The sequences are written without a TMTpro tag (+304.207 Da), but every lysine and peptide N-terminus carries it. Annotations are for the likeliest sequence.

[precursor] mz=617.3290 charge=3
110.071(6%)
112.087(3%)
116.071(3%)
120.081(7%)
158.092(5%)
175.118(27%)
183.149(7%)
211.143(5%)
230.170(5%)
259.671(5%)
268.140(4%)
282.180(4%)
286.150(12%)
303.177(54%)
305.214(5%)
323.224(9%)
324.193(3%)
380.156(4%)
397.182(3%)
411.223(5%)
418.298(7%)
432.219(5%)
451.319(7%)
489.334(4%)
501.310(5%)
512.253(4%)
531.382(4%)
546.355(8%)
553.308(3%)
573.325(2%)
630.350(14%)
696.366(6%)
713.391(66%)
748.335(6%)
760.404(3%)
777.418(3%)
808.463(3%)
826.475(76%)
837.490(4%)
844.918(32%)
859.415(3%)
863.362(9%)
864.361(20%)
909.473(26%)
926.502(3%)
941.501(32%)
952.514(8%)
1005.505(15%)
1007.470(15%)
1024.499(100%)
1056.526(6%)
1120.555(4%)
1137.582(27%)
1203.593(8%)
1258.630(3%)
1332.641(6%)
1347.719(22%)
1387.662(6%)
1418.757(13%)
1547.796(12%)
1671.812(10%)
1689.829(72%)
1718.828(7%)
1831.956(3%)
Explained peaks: imm R-NH3 (112.087) | imm F (120.081) | y(1)-NH3 (158.092) | y(1) (175.118) | int(LP-CO) (183.149) | int(LP) (211.143) | b(2)(2+) (259.671) | int(PLA) (282.180) | y(2)-NH3 (286.150) | y(2) (303.177) | intact tag (305.214) | b(3)(2+) (324.193) | int(PLAE) (411.223) | y(3) (432.219) | b(2)-NH3 (501.310) | b(3)-NH3 (630.350) | y(6)-NH3 (696.366) | y(6) (713.391) | b(4)-NH3 (777.418) | y(7)-H2O (808.463) | y(7) (826.475) | b(5) (909.473) | y(8) (941.501) | b(6)-NH3 (1007.470) | b(6) (1024.499) | y(9) (1056.526) | b(7)-NH3 (1120.555) | b(7) (1137.582) | y(10) (1203.593) | y(11) (1332.641) | b(9) (1347.719) | b(10) (1418.757) | b(11) (1547.796)
Sequence: GREFDDLPLAEQR
ID confidence: 0.99
Chemical formula: C74[13C]7H129N21[15N]2O26
Explained intensity: 68%
Bond coverage: 10 of 12
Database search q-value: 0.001
Species: Mus musculus
Neutral mass: 1848.965 Da

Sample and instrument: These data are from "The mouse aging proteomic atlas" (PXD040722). Sample source (organism): Mus musculus. The sample: strain: C57BL/6J; genotype: wild type; mixed in run: ages 6, 15, 24 and 30 months. Proteolysis: trypsin. The measurements were made on Orbitrap Fusion Lumos.